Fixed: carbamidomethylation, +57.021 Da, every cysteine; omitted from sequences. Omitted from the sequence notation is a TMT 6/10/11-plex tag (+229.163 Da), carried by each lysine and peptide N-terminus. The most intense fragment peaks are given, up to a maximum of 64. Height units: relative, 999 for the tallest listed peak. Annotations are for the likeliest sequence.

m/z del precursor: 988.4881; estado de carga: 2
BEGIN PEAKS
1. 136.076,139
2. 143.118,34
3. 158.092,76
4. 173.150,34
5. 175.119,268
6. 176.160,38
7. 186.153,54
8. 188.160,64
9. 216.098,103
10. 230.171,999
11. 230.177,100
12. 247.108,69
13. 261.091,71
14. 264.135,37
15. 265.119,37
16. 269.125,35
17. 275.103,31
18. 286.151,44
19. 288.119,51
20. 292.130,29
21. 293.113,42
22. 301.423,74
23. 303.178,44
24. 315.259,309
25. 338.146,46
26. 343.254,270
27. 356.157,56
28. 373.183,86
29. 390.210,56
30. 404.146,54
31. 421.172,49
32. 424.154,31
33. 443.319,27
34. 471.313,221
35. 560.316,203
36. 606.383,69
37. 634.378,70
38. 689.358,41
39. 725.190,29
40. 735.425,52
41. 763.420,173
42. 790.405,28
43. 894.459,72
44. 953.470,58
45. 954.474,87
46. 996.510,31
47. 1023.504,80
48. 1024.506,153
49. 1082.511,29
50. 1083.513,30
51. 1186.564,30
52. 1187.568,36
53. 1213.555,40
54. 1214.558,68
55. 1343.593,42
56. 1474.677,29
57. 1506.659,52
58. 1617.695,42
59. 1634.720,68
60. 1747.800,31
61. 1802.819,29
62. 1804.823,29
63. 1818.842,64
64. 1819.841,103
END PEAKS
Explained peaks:
- 175.119: y1 +R
- 303.178: y2 +Q
- 390.210: y3 +S
- 560.316: y5 +GI
- 689.358: y6 +E
- 790.405: y7 +T
- 953.470: y8 +Y
- 1082.511: y9 +E
- 1213.555: y10 +M
- 343.254: b1 +I
- 471.313: b2 +Q
- 634.378: b3 +Y
- 763.420: b4 +E
- 894.459: b5 +M
- 1023.504: b6 +E
- 1186.564: b7 +Y
- 158.092: y1-NH3
- 286.151: y2-NH3
- 373.183: y3-NH3
- 315.259: a1
- 443.319: a2
- 606.383: a3
- 735.425: a4
- 216.098: SQ internal
- 247.108: YT-H2O internal
- 261.091: EM internal
- 264.135: QY-CO internal
- 265.119: YT internal
- 275.103: YE-H2O internal
- 288.119: TEG internal
- 292.130: QY internal
- 293.113: YE internal
- 421.172: QYE internal
- 424.154: YEM internal
- 136.076: Y immonium
- 230.171: cleaved tag
- 1083.513: y9 M+1
- 1187.568: b7 M+1
Assignment: IQYEMEYTEGISQR, confident, 99%
Mods: only the fixed ones; Chemical formula: C83[13C]4H135N20[15N]O29S; Precursor mass error: +2.9 ppm; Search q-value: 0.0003

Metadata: Organism: Mus musculus. Conditions of this sample: run type: fraction series; material: hippocampus; time: 12 months of age; extract: RIPA-insoluble fraction (8 M urea, 2% SDS); tmt mix: wild type and N40K transgenic; fraction: 34. The protein sample was treated with trypsin for digestion. The instrument in this experiment was Q Exactive HF; ions were fragmented by HCD.